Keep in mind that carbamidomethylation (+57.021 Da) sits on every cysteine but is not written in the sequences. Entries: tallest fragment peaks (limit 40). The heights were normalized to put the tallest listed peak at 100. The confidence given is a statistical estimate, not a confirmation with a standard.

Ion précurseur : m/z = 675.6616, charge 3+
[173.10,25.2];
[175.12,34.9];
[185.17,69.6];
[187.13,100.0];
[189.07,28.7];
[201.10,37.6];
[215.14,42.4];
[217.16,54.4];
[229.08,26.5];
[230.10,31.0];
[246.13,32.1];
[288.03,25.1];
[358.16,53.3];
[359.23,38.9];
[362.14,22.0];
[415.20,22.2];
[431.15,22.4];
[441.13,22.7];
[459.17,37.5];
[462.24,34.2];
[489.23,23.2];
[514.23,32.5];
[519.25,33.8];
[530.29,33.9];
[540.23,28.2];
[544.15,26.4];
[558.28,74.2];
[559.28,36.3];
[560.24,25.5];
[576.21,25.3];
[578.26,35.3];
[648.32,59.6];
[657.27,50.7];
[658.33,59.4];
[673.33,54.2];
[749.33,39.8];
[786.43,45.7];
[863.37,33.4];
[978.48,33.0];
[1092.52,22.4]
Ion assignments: 175.12 is y1 +R, 246.13 is y2 +A, 359.23 is y3 +L, 519.25 is y4 +C, 648.32 is y5 +E, 749.33 is y6 +T, 863.37 is y7 +N, 978.48 is y8 +D, 1092.52 is y9 +N, 217.16 is b2 +SE, 673.33 is b6, 786.43 is b7 +L, 229.08 is y2-NH3, 189.07 is a2
Top hit: SETKNLLFNDNTECLAR (confidence 99%)
Mods: only the fixed ones; Elemental formula: C84H137N25O31S; Error: -0.2 ppm; Intensity explained: 35%; Bonds covered: 12 of 16; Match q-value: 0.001; Species: Homo sapiens; Measured neutral mass: 2023.963 Da

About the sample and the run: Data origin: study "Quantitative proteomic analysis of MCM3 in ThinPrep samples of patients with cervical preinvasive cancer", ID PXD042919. Organism(s): Homo sapiens. Pilot clinical proteomics study testing whether proteins measured in residual ThinPrep cervical cytology samples (notably MCM3 and EVPL) can discriminate women with no lesion (NILM), ASC-US and low-grade lesion or worse (≥LSIL). These runs are the label-free DDA shotgun analyses of individual patient ThinPrep samples, measured in monthly batches on two Orbitrap instruments; targeted PRM was used for quantification. Digestion was done with trypsin. Expect fragment mass errors of up to 0.5 m/z.